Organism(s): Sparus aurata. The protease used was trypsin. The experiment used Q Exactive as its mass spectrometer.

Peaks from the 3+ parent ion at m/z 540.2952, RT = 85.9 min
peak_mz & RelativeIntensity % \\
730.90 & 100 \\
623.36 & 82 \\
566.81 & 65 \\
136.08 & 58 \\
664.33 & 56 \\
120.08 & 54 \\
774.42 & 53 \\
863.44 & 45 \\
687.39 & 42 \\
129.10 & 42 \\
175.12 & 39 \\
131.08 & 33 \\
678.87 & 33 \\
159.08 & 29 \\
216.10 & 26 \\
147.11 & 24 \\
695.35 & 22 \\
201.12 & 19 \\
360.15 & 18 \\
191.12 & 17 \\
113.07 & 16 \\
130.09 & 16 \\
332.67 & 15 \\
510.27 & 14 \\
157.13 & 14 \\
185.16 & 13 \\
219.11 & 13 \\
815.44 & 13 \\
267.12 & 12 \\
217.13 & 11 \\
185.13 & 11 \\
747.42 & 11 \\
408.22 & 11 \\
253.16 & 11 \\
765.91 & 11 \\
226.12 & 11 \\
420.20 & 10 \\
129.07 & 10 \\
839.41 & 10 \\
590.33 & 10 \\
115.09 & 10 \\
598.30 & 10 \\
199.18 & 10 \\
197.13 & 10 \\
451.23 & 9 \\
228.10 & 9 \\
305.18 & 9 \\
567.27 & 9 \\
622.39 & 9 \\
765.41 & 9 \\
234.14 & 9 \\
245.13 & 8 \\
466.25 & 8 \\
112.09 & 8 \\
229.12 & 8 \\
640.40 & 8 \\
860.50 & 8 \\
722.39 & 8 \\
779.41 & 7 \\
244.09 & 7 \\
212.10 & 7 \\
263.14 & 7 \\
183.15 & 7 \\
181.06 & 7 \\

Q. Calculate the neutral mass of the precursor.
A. 1617.864 Da, obtained as 3 × (m/z − 1.00728).

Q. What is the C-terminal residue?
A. Arginine, i.e. R.

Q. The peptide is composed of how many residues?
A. 14 residues in total.

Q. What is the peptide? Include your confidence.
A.
#1 ASSQIIRPAPFFER (high)

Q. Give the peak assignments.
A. 175.12 -> y1 | 451.23 -> y3 | 226.12 -> y3^2 | 598.30 -> y4 | 695.35 -> y5 | 863.44 -> y7 | 510.27 -> y8^2 | 566.81 -> y9^2 | 623.36 -> y10^2 | 687.39 -> y11^2 | 730.90 -> y12^2 | 774.42 -> y13^2 | 159.08 -> b2 | 678.87 -> y11-NH3^2 | 722.39 -> y12-NH3^2 | 765.41 -> y13-H2O^2 | 765.91 -> y13-NH3^2 | 228.10 -> b3-H2O | 131.08 -> a2 | 216.10 -> int(SQ) | 217.13 -> int(PF-CO) | 245.13 -> int(PF) | 112.09 -> immonium R-NH3 | 120.08 -> immonium F

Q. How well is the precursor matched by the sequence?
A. The calculated m/z equals 540.2949; accordingly, the error equals +0.6 ppm.

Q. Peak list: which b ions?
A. b2.

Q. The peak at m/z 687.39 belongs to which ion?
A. m/z 687.39 is labelled y11^2, which refers to the last 11 residues (QIIRPAPFFER), charge 2+.